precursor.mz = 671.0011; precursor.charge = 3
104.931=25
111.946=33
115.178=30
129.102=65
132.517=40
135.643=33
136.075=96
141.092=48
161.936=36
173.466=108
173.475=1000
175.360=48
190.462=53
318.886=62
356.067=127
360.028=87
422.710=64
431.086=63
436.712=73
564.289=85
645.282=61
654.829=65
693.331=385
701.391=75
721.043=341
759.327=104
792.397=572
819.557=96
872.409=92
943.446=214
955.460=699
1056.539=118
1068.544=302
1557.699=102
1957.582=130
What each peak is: 955.460 (y7), 792.397 (y6), 693.331 (y5), 1068.544 (y8), 943.446 (b9), 1056.539 (b10), 759.327 (b7), 136.075 (Y immonium), 872.409 (b8), 564.289 (y4), 436.712 (b8(2+)), 645.282 (b6)
Peptide candidates:
#1 GSQKDENLALYVENQFR | 0.99
Elemental formula: C87H135N25O30
Mass error: +0.4 ppm
Matched intensity: 51%
Species: Homo sapiens
Order not fixed by the main ion series: G1-E6, N14-R17

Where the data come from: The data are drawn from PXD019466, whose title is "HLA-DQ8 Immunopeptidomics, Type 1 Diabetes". Material from Homo sapiens was analysed. Enzyme: none (no digestion step). Acquisition was done on Orbitrap Fusion.